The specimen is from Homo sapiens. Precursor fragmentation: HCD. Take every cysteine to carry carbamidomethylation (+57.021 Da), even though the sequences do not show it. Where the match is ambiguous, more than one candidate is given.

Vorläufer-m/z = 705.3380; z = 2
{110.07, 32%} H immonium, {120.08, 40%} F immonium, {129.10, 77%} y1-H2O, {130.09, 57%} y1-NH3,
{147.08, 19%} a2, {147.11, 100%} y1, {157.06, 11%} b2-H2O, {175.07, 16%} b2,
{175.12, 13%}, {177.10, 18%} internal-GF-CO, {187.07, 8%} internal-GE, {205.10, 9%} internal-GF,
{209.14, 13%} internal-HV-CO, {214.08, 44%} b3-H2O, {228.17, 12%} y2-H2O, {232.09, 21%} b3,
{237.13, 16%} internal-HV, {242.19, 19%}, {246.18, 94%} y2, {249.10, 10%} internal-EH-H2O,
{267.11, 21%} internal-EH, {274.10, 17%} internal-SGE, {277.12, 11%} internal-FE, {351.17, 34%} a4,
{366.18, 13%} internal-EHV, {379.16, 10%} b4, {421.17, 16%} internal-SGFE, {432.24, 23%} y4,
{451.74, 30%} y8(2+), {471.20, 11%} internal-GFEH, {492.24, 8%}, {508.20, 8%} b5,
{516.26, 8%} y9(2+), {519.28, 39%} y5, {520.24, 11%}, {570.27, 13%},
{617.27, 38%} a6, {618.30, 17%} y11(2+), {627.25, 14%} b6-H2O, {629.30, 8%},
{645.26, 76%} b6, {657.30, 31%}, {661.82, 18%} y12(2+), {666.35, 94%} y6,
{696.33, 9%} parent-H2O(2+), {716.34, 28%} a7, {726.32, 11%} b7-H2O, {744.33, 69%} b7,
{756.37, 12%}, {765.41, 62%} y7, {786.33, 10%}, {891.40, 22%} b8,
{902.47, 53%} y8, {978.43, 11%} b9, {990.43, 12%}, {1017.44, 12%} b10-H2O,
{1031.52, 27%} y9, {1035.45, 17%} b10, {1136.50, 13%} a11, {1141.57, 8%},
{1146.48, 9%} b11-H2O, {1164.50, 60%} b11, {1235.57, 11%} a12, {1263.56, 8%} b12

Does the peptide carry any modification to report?
No, nothing to report.

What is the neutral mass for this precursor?
1408.661 Da, from (m/z − 1.00728) × 2.

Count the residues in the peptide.
Residue count: 13.

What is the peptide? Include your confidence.
SSGFEHVFSGEVK
How sure: 0.99
Other candidates: -